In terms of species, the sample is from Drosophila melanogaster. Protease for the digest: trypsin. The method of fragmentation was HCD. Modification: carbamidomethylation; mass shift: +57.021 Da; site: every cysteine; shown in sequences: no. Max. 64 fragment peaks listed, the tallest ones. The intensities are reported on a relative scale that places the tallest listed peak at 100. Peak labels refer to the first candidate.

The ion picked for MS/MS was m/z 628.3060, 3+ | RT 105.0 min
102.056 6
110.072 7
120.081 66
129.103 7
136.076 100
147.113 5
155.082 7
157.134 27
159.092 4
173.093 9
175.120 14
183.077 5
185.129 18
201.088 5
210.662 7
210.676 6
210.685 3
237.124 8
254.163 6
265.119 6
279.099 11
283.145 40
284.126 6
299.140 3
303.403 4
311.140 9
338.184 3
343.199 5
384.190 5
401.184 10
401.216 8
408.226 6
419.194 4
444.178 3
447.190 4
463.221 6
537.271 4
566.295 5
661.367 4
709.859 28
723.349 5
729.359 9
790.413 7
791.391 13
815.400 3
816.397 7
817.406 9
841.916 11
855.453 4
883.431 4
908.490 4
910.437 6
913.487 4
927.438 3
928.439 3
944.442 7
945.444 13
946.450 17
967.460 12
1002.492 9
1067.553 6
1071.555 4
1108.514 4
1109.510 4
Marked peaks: 175.12 -> y1, 401.22 -> y3, 661.37 -> y5, 790.41 -> y6, 1002.49 -> y8, 709.86 -> y11^2+, 791.39 -> y12^2+, 841.92 -> y13^2+, 201.09 -> b2, 384.19 -> y3-NH3, 183.08 -> b2-H2O, 284.13 -> b3-H2O, 447.19 -> b4-H2O, 102.06 -> a1, 173.09 -> a2, 237.12 -> int. TY-CO, 254.16 -> int. PR, 265.12 -> int. TY, 120.08 -> imm F, 136.08 -> imm Y
Ranked matches:
1. EATYYPRPDEFLPER, 0.99
Calculated monoisotopic mass: 1881.8897 Da
Error: +3.4 ppm
Intensity explained: 49%
Bond coverage: 8 of 14
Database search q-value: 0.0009